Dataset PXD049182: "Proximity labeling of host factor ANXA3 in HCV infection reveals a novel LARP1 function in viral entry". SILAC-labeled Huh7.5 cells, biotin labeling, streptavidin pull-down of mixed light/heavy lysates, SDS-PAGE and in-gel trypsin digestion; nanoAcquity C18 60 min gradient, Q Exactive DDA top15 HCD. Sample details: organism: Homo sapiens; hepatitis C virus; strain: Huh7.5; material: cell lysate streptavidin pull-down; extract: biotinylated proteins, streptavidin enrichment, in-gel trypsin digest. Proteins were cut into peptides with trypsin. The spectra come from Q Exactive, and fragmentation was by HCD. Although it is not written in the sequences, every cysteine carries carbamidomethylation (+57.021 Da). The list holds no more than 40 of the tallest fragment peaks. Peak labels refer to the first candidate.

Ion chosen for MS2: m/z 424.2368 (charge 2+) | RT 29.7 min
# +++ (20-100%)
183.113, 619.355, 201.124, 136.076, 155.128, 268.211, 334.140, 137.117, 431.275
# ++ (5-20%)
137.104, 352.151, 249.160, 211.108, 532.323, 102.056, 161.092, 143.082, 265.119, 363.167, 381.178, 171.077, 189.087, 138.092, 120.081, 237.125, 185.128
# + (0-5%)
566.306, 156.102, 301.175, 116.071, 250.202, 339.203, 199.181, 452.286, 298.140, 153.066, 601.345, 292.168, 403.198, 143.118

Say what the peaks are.
y1 155.128 | y2 268.211 | y3 431.275 | y4 532.323 | y5 619.355 | y1-H2O 137.117 | y2-H2O 250.202 | y5-H2O 601.345 | y5-H2O++ 301.175 | b2-H2O 211.108 | b3-H2O 298.140 | a1 102.056 | a2 201.124 | internal-ST-CO 161.092 | internal-ST-H2O 171.077 | internal-ST 189.087 | internal-TY-CO 237.125 | internal-TY 265.119 | internal-STY-H2O 334.140 | internal-STY 352.151 | immonium Y 136.076

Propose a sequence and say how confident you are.
EVSTYIK(+8.01) (prob. 0.99)

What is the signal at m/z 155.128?
The ion observed at m/z 155.128 is y1. It represents the last residue (K), charge 1+.

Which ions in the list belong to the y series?
y1, y2, y3, y4 and y5.